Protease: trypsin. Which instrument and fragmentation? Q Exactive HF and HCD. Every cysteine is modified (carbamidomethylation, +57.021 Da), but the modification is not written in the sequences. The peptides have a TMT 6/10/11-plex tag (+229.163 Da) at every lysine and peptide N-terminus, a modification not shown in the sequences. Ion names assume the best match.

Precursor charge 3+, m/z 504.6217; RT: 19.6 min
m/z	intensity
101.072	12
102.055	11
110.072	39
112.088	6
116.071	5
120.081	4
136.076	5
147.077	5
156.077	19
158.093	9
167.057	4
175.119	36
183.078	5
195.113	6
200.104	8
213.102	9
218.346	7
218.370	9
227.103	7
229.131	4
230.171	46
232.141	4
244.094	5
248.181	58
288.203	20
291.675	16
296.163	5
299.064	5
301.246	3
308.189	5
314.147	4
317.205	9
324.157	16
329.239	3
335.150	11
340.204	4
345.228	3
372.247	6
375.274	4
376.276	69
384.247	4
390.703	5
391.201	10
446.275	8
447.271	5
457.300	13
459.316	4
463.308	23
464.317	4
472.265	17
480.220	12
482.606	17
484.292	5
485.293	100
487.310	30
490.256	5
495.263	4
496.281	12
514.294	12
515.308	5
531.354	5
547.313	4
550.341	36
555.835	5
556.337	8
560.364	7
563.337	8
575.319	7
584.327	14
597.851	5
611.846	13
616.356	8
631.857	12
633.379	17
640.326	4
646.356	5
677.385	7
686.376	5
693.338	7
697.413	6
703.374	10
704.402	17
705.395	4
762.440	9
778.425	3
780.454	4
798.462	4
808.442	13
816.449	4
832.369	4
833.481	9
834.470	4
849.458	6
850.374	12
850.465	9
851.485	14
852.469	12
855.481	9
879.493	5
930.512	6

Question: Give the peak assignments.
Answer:
* 376.28 = y1
* 633.38 = y3
* 930.51 = y6
* 317.21 = b1
* 485.29 = b3
* 808.44 = b6
* 487.31 = y2-H2O
* 616.36 = y3-NH3
* 308.19 = y3-H2O^2+
* 457.30 = a3
* 324.16 = internal-PPE
* 101.07 = Q immonium
* 102.06 = E immonium
* 230.17 = intact tag

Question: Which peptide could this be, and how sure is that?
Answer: SPAPPEAQEK, probability 0.99

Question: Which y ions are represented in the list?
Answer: y1, y3 and y6.

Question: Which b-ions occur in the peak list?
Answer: b1, b3 and b6.